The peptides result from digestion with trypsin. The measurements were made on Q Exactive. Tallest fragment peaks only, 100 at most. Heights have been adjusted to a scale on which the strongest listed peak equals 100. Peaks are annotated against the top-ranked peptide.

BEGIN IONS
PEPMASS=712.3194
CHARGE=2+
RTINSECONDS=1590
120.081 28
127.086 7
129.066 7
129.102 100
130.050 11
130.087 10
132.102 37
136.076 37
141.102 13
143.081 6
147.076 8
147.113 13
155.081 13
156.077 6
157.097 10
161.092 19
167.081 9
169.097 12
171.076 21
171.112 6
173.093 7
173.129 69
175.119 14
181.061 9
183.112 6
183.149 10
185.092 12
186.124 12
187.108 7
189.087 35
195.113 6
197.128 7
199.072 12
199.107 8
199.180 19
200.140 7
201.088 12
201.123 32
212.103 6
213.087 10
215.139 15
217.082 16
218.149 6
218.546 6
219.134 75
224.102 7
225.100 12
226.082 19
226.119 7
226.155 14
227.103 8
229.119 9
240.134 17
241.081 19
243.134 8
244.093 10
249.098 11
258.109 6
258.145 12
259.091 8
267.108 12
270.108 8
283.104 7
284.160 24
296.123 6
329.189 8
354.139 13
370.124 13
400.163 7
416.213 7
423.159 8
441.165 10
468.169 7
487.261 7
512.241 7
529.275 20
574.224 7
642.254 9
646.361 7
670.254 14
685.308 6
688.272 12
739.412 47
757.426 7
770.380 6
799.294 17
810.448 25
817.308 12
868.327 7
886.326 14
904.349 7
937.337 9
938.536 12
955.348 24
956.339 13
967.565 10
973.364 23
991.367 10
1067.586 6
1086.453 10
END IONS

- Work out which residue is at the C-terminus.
  Residue: leucine or isoleucine (L/I).

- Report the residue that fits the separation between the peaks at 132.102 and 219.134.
  The interval measures 87.032 and matches serine (S), residue mass 87.032.

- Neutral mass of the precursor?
  First m/z − 1.00728, then × 2: 1422.624 Da.

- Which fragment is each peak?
  - 132.102: y1
- 219.134: y2
- 244.093: b2
- 688.272: b6
- 817.308: b7
- 904.349: b8
- 991.367: b9
- 201.123: y2-18
- 226.082: b2-18
- 283.104: b3-18
- 670.254: b6-18
- 799.294: b7-18
- 886.326: b8-18
- 973.364: b9-18
- 1086.453: b10-18
- 354.139: SHE internal
- 136.076: immonium Y

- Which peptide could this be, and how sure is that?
  ENGYSHESSLTSL
Assignment confidence: very high

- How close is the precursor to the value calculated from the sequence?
  Taking 712.3204 as the calculated m/z, the error equals -1.4 ppm.

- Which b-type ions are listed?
  b2, b6, b7, b8 and b9.

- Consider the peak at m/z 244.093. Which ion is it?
  The identity of the m/z 244.093 peak is b2: the first 2 residues (EN), charge 1+.

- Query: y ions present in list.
  y1 and y2.